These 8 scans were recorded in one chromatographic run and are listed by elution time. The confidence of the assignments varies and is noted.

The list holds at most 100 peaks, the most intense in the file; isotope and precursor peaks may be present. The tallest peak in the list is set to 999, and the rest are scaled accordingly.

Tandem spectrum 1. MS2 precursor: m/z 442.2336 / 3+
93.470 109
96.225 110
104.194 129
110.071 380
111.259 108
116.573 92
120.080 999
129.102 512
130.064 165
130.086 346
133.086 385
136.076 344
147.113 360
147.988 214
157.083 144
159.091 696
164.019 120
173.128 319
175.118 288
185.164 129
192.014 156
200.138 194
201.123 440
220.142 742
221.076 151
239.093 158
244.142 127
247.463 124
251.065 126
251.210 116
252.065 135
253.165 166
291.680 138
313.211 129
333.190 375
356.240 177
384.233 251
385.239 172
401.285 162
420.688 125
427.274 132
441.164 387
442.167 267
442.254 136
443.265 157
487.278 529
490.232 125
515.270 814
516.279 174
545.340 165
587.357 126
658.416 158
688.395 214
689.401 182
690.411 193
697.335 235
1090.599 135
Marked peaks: no ion series assigned
Potential peptides: unknown

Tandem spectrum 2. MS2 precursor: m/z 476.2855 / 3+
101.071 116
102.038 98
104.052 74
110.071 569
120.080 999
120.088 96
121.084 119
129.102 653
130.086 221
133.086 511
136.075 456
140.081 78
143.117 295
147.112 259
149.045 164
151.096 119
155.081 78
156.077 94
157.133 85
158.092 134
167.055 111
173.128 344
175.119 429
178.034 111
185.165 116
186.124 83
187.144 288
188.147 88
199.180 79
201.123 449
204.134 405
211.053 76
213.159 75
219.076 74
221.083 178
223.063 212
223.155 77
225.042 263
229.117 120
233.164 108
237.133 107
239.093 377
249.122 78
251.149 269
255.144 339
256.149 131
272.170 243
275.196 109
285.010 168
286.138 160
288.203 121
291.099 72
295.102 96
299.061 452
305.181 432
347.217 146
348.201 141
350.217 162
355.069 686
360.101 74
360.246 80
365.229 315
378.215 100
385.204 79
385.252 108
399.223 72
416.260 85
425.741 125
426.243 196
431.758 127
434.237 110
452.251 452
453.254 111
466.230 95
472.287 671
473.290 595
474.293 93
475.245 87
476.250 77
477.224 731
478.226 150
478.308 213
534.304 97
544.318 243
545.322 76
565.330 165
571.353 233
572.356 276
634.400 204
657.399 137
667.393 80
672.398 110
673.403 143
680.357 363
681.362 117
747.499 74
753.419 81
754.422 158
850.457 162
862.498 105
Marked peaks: 175.12 y1, 288.20 y2, 385.25 y3, 472.29 y4, 672.40 y6, 201.12 b2, 158.09 y1-NH3, 173.13 a2
Potential peptides:
  TVLWAALLSSPLR	75%

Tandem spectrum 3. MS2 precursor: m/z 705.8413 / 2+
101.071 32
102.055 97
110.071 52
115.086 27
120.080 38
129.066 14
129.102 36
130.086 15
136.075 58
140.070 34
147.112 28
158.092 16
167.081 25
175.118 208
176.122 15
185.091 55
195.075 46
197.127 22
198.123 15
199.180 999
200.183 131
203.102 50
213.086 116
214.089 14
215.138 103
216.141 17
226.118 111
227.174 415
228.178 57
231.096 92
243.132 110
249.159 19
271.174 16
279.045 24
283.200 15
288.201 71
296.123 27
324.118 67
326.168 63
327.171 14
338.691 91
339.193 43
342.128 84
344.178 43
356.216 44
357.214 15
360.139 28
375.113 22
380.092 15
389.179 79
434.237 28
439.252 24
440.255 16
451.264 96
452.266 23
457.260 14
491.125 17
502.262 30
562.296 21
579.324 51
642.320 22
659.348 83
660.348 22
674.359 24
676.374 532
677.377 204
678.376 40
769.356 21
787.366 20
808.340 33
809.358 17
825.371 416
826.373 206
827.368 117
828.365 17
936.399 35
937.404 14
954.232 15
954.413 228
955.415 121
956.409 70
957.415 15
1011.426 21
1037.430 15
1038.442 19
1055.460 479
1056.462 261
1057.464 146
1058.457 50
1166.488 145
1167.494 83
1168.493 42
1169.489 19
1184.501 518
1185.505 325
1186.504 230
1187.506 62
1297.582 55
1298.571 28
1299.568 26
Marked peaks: no ion series assigned
Potential peptides: not identified

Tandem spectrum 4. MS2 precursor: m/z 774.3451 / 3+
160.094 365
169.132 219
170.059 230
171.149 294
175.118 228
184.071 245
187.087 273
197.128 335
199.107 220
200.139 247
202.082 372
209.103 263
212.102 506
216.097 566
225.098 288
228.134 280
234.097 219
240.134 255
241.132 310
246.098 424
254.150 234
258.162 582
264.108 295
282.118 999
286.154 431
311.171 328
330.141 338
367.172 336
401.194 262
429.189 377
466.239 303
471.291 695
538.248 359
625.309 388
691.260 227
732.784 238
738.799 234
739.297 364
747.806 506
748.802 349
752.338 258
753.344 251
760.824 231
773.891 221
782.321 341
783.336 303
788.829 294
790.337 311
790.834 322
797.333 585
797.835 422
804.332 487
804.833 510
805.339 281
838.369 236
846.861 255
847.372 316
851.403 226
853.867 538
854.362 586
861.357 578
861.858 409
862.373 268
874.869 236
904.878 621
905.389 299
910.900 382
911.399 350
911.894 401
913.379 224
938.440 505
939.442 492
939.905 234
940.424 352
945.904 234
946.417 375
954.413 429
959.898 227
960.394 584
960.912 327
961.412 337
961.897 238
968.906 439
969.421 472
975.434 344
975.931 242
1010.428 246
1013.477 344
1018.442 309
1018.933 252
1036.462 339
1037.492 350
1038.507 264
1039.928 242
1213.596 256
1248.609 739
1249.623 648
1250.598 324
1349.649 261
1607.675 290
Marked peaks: no ion series assigned
Potential peptides: no peptide assigned

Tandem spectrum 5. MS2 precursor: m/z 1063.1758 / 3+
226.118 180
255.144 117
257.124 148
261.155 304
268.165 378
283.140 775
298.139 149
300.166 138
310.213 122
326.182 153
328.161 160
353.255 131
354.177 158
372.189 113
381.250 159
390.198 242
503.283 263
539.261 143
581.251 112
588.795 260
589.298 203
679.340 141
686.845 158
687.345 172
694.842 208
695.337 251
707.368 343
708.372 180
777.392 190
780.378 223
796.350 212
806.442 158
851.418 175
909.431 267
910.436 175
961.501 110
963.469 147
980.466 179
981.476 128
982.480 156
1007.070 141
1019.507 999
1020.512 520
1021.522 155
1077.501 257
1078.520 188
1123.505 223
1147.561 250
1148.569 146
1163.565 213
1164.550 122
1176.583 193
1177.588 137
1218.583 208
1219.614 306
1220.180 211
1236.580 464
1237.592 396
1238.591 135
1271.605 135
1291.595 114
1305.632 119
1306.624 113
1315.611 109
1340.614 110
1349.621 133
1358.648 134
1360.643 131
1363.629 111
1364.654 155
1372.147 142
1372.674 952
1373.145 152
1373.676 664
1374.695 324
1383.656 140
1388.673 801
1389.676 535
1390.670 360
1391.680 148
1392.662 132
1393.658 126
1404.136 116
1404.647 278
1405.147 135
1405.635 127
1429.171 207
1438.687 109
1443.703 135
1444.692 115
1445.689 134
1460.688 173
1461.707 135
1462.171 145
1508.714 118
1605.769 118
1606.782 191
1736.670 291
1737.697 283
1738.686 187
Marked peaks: no ion series assigned
Potential peptides: none found

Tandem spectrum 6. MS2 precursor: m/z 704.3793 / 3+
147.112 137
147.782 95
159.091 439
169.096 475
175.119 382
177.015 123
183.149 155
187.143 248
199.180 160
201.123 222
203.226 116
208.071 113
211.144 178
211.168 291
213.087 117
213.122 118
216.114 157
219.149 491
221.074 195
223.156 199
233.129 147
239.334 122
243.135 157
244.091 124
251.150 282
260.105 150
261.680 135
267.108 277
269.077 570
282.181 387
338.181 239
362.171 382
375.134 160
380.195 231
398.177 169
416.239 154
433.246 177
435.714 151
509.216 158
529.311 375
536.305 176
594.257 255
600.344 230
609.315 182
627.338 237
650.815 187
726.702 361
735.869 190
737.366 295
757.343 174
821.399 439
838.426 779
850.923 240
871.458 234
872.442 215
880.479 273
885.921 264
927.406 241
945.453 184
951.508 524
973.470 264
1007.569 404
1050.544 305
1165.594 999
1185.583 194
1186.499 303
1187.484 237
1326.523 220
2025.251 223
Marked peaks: no ion series assigned
Potential peptides: no peptide assigned

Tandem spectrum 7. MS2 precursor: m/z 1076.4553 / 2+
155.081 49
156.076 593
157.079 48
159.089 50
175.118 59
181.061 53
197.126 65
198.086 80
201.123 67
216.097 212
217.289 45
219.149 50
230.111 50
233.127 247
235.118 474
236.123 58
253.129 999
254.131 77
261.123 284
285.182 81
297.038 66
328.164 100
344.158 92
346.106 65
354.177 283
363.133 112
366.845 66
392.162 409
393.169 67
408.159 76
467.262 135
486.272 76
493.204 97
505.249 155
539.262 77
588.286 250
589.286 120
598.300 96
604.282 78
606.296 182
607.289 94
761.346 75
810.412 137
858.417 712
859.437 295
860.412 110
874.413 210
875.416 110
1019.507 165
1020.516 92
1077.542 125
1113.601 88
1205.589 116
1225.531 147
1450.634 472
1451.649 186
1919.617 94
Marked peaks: no ion series assigned
Potential peptides: unknown

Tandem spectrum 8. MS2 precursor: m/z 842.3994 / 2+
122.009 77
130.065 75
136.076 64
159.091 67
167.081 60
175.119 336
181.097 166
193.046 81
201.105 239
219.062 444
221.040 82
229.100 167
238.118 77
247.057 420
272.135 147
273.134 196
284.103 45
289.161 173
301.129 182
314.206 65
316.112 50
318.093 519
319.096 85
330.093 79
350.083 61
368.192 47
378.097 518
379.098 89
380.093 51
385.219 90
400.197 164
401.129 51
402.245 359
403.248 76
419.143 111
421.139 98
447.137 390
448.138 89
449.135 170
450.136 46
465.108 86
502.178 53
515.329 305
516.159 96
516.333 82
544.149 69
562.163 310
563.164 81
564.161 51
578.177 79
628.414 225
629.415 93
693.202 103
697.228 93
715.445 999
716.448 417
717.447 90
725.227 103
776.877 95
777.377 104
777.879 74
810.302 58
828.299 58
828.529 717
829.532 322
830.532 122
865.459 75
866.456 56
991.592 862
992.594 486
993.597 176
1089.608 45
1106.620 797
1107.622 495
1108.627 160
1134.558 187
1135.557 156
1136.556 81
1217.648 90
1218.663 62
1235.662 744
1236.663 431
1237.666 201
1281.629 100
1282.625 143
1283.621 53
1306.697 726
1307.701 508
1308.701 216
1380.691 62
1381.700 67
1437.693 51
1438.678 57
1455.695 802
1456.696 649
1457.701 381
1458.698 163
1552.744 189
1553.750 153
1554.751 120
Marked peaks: no ion series assigned
Potential peptides: no reliable match

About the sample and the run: The sample was sourced from Canis lupus familiaris. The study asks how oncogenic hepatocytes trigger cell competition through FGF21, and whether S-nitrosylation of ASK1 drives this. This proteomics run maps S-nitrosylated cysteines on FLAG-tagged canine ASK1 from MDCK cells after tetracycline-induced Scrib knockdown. Experimental condition: strain: MDCK; material: cells; genotype: FLAG-tagged ASK1 stable expression with tetracycline-inducible Scrib shRNA; extract: biotin switch, anti-FLAG immunoprecipitation of ASK1, trypsin digest. Protease: trypsin. Note that the instrument was Q Exactive.